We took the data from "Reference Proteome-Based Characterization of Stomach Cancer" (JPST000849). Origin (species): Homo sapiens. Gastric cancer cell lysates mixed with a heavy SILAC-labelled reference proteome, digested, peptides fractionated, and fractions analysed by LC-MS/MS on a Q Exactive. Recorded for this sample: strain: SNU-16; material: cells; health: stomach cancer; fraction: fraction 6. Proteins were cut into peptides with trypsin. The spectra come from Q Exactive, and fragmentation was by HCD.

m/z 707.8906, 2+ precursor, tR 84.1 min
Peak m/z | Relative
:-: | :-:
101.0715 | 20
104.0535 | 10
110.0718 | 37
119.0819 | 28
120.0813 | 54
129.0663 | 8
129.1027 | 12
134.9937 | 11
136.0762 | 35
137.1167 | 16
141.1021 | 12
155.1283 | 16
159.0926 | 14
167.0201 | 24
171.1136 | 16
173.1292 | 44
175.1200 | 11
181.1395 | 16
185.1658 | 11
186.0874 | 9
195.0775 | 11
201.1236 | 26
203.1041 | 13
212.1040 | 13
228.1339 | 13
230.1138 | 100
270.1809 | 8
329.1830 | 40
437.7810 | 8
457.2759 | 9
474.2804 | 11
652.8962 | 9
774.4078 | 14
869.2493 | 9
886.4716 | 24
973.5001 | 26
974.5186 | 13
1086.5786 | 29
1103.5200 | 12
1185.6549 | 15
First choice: TQVLSPDSLFTAK[Label:13C(6)15N(2)] (0.99)
Modifications: a heavy SILAC label on K13; Molecular formula: C57[13C]6H103N13[15N]2O21; Theoretical neutral mass: 1413.7595 Da; Precursor mass error: +5.1 ppm; Share of listed intensity explained: 55%; Bond coverage: 6 of 12; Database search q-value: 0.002; Protein: Afadin (AFDN, P55196); Residues: 1717-1729; Species: Homo sapiens; Residues whose order the peaks leave open: T1-Q2, P6-L9, F10-A12
Annotated peaks: 155.1283 [y1]; 474.2804 [y4]; 886.4716 [y8]; 973.5001 [y9]; 1086.5786 [y10]; 1185.6549 [y11]; 230.1138 [b2]; 329.1830 [b3]; 137.1167 [y1-H2O]; 212.1040 [b2-H2O]; 173.1292 [LS-CO internal]; 201.1236 [LS internal]; 228.1339 [QV internal]; 101.0715 [Q immonium]; 120.0813 [F immonium]